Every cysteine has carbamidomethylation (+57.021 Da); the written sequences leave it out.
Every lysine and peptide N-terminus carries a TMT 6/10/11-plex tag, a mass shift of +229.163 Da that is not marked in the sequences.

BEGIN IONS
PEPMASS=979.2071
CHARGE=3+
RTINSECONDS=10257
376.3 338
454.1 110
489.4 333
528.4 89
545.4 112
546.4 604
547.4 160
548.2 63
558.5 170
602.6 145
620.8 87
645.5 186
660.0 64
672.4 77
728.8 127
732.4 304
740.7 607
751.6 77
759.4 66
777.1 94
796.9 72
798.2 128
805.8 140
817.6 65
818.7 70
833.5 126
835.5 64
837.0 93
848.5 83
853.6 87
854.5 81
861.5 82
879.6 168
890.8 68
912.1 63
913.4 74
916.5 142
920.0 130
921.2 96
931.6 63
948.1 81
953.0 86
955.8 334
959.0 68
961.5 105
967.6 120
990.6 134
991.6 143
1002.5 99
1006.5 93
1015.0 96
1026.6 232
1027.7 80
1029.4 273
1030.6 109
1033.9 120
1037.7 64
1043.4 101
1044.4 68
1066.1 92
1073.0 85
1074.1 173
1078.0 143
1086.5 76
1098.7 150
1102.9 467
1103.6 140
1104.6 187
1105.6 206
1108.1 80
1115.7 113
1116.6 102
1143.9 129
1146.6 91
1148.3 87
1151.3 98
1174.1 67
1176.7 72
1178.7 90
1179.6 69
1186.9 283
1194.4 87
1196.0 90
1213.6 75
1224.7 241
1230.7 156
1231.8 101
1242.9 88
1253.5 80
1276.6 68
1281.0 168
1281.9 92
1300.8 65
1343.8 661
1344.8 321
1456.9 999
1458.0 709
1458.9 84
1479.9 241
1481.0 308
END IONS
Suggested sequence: GIETGAEDIDILPN[Deamidated]GLAFFSVGLK, probability 90%
Modified residues: deamidation on N14
Theoretical neutral mass: 2934.5996 Da
Bond coverage: 13 of 23
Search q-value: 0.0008
Protein: Serum paraoxonase/arylesterase 2 (Pon2, Q62086)
Protein positions: 47-70
Organism: Mus musculus
Neutral mass: 2934.599 Da
Residues the ladder does not order: G1-D8, P13-L16
Peak labels: 376.3 y1, 489.4 y2, 528.4 y3-H2O, 546.4 y3, 547.4 y3 iso1, 645.5 y4, 672.4 b11²⁺, 732.4 y5, 740.7 y12²⁺, 796.9 y13²⁺, 853.6 y14²⁺, 879.6 y6, 920.0 b16²⁺, 955.8 b17²⁺, 967.6 y16²⁺, 1002.5 b8, 1026.6 y7, 1027.7 y7 iso1, 1029.4 b18²⁺, 1102.9 b19²⁺, 1115.7 b9, 1230.7 b10, 1231.8 b10 iso1, 1281.0 b23²⁺, 1343.8 b11, 1344.8 b11 iso1, 1456.9 b12, 1458.0 b12 iso1, 1479.9 y12

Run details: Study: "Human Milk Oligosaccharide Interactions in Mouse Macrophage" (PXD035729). Biological source: Mus musculus. The sample: strain: RAW 264.7; material: macrophage cells; extract: streptavidin enrichment of probe-crosslinked proteins. enzyme=trypsin. Ion dissociation was performed by CID. Fragments were measured at unit resolution, so match them within 0.5 m/z.